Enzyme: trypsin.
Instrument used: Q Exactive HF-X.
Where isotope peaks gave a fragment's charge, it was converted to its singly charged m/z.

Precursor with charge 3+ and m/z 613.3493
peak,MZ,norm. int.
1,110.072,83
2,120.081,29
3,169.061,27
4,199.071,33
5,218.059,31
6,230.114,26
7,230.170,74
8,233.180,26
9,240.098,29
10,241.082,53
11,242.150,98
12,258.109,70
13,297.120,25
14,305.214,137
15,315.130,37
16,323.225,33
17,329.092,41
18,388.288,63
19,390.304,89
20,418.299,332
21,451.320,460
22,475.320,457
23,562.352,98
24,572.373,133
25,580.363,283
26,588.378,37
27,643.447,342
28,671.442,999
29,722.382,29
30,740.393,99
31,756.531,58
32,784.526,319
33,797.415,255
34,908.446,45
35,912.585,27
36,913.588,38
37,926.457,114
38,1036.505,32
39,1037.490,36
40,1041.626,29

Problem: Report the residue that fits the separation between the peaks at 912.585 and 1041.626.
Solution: The observed gap, 129.041, agrees with the residue mass of glutamate (E), 129.043.

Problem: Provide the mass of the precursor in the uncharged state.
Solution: First m/z − 1.00728, then × 3: 1837.026 Da.

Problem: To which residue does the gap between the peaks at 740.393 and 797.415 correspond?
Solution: The observed gap, 57.022, agrees with the residue mass of glycine (G), 57.021.

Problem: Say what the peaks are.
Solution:
y1 +K(+304.21): 451.320
y2 +E: 580.363
y3 +C(+57.02): 740.393
y4 +G: 797.415
y5 +E: 926.457
b1 +(+304.21)-I: 418.299
b2 +G: 475.320
b3 +P: 572.373
b4 +V: 671.442
b5 +L: 784.526
b6 +Q: 912.585
b7 +E: 1041.626
y2-H2O: 562.352
y3-H2O: 722.382
y5-H2O: 908.446
y6-H2O: 1036.505
y6-NH3: 1037.490
a1: 390.304
a4: 643.447
a5: 756.531
int. GC(+57.02): 218.059
int. QE-CO: 230.114
int. QE-H2O: 240.098
int. LQ: 242.150
int. QE: 258.109
int. QEG-H2O: 297.120
int. QEG: 315.130
tag ion: 305.214

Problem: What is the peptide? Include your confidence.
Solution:
1. (+304.21)-IGPVLQEGC(+57.02)EK(+304.21) - near certain, 99%

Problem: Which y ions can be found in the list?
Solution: y1, y2, y3, y4 and y5.

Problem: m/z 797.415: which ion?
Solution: The ion at m/z 797.415 is y4, corresponding to the last 4 residues (GCEK), charge 1+.

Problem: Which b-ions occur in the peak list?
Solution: b1, b2, b3, b4, b5, b6 and b7.